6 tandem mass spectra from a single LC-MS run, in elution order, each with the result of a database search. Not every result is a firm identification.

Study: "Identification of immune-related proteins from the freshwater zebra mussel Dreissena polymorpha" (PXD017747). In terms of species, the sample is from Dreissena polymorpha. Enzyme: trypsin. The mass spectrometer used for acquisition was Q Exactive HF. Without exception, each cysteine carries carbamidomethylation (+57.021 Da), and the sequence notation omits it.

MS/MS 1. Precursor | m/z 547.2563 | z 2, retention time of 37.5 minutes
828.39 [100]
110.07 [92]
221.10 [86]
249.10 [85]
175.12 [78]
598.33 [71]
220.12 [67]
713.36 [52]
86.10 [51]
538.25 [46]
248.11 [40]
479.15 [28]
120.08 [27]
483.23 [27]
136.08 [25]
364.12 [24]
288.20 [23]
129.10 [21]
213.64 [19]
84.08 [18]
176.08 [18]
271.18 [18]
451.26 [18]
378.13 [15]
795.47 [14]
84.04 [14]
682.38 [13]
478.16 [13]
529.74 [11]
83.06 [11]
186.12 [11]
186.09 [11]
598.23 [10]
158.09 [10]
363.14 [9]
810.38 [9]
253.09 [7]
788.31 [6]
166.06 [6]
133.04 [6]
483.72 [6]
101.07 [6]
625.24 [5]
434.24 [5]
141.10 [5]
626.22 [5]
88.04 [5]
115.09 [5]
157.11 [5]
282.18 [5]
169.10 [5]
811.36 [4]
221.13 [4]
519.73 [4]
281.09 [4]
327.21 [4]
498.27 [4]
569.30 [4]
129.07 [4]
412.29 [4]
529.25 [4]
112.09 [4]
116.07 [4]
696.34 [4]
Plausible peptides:
1. QHDDFYLR (99%)
Modified residues: none
Calculated mass: 1092.4989 Da
Error: -0.7 ppm
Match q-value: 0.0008
Residues the ladder does not order: none
Fragment annotation: Q-NH3 immonium = 84.04, L/I immonium = 86.10, D immonium = 88.04, a1 = 101.07, H immonium = 110.07, R-NH3 immonium = 112.09, F immonium = 120.08, Y immonium = 136.08, y1-H2O = 157.11, y1-NH3 = 158.09, y1 = 175.12, b2-H2O = 248.11, b2-NH3 = 249.10, int(HD) = 253.09, y2-NH3 = 271.18, y2 = 288.20, b3-H2O = 363.14, b3-NH3 = 364.12, int(DDF) = 378.13, y3-NH3 = 434.24, y3 = 451.26, b4-H2O = 478.16, b4-NH3 = 479.15, y7^2 = 483.23, precursor-H2O^2 = 538.25, y4 = 598.33, b5-H2O = 625.24, b5-NH3 = 626.22, y5-NH3 = 696.34, y5 = 713.36, b6-H2O = 788.31, y6-H2O = 810.38, y6-NH3 = 811.36, y6 = 828.39

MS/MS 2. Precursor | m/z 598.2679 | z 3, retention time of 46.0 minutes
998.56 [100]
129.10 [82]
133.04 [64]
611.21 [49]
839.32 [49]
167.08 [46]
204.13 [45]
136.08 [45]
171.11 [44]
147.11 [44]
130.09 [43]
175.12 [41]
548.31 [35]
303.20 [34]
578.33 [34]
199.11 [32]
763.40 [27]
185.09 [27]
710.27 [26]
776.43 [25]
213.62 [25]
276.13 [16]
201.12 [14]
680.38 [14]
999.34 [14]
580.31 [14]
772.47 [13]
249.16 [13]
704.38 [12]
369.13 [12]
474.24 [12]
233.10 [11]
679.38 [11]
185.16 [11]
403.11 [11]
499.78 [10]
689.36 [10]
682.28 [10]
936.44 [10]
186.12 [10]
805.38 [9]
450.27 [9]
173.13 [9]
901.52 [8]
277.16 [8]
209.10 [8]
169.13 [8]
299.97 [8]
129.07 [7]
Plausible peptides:
1. EMCAHVECPTGAFVGK (98%)
Modified residues: only the fixed ones
Calculated mass: 1791.7742 Da
Error: +4.2 ppm
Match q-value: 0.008
Residues the ladder does not order: E1-C8, G11-A12
Fragment annotation: y1-H2O = 129.10, y1-NH3 = 130.09, C(cam) immonium = 133.04, y1 = 147.11, y2-H2O = 186.12, y2 = 204.13, a2 = 233.10, int(GAF) = 276.13, y3 = 303.20, int(CAH) = 369.13, b3-H2O = 403.11, y4 = 450.27, y6 = 578.33, b5-H2O = 611.21, y7 = 679.38, b6-H2O = 710.27, y8 = 776.43, b7-H2O = 839.32

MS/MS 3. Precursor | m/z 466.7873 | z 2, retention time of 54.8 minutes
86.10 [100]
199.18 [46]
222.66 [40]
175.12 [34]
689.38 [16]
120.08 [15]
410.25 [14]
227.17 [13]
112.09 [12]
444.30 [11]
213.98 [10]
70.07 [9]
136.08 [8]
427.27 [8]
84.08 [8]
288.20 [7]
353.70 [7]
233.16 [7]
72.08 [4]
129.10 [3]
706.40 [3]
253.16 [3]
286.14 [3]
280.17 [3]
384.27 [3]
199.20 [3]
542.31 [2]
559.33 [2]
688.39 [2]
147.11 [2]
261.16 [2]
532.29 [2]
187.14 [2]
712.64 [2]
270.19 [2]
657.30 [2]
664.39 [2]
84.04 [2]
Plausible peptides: not identified

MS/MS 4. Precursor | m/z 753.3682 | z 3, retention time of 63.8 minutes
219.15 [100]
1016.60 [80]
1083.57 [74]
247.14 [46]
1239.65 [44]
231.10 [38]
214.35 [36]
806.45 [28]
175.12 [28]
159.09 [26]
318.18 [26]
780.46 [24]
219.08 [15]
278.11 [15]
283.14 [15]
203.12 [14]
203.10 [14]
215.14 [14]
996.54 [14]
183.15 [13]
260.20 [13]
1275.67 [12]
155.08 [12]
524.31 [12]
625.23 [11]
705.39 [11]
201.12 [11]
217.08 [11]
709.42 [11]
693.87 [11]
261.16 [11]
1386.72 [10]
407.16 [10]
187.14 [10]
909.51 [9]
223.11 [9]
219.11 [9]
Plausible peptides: no confident match

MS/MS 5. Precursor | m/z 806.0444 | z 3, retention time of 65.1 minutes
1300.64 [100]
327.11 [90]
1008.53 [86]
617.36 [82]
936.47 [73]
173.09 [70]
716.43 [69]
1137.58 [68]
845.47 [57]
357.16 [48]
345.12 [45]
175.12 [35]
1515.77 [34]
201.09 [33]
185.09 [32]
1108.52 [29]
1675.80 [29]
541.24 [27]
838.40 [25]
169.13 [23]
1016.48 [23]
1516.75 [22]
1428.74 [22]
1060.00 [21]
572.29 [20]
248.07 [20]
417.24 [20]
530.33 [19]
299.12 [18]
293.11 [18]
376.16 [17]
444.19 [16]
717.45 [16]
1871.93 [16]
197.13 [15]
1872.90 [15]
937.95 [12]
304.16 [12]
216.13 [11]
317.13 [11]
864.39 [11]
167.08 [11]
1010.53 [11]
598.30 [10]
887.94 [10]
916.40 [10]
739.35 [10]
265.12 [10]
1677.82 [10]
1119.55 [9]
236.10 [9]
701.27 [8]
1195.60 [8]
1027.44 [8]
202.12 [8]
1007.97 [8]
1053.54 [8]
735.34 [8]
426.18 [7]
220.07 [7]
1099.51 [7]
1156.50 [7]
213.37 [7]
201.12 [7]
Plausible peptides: unknown

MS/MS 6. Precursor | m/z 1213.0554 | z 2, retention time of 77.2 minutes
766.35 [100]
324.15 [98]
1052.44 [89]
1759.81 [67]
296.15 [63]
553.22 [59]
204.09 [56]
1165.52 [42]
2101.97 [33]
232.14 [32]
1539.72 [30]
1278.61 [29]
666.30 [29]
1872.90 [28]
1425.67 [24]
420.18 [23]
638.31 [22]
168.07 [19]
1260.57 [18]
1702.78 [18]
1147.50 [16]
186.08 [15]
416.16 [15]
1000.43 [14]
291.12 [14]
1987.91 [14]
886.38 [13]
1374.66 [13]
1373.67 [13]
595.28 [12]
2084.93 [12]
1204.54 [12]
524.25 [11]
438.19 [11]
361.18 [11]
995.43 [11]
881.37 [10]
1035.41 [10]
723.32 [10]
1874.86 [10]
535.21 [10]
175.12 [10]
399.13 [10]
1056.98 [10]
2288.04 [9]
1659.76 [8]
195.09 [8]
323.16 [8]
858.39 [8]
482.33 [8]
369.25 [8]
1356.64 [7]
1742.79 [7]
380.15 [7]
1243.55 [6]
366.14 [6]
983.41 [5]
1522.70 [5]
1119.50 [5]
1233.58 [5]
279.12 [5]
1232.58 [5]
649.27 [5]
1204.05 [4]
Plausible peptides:
1. HWNDIGYNFLIGNDGNAYEGR (99%)
Modified residues: none
Calculated mass: 2424.0883 Da
Error: +3.3 ppm
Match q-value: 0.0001
Residues the ladder does not order: G15-N16
Fragment annotation: y1 = 175.12, y2 = 232.14, a2 = 296.15, b2 = 324.15, y3 = 361.18, int(WND) = 416.16, b3-H2O = 420.18, b3 = 438.19, y4 = 524.25, b4-H2O = 535.21, b4 = 553.22, y5 = 595.28, a5 = 638.31, b5-NH3 = 649.27, b5 = 666.30, b6 = 723.32, y7 = 766.35, a7 = 858.39, y8 = 881.37, b7 = 886.38, b8-NH3 = 983.41, y9 = 995.43, b8 = 1000.43, y10-NH3 = 1035.41, y10 = 1052.44, a9 = 1119.50, b9 = 1147.50, y11 = 1165.52, precursor-H2O^2 = 1204.05, precursor-NH3^2 = 1204.54, a10 = 1232.58, a10 13C = 1233.58, b10-NH3 = 1243.55, b10 = 1260.57, y12 = 1278.61, b11-NH3 = 1356.64, b11 = 1373.67, y13 = 1425.67, y14-NH3 = 1522.70, y14 = 1539.72, b14 = 1659.76, y15 = 1702.78, y16-NH3 = 1742.79, y16 = 1759.81, y17 = 1872.90, y18 = 1987.91, y19-NH3 = 2084.93, y19 = 2101.97, y20 = 2288.04